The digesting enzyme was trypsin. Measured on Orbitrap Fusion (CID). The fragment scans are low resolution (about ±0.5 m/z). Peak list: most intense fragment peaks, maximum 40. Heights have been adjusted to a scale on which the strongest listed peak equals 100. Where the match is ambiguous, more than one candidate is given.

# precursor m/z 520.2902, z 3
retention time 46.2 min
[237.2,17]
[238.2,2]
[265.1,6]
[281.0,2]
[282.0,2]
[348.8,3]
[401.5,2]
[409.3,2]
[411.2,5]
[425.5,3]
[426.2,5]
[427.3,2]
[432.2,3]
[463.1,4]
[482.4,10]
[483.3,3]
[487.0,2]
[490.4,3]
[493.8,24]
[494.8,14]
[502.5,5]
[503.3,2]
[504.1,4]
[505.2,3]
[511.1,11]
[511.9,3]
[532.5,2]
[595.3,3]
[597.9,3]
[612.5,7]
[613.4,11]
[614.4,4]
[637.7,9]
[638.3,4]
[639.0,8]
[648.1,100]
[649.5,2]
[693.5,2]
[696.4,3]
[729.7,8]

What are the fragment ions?
y3 = 411.2, y4 = 482.4, y5 = 595.3, y6 = 696.4, y6^2+ = 348.8, y10^2+ = 612.5, y11^2+ = 648.1, y12^2+ = 729.7, b2 = 265.1, y11-18^2+ = 639.0, a2 = 237.2, y4 M+1 = 483.3

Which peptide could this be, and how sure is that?
TYAERLETLAHVR
ID confidence: 99%
Lower-ranked matches: nothing close

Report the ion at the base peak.
You are looking at y11^2+ at m/z 648.1, which corresponds to the last 11 residues (AERLETLAHVR), charge 2+.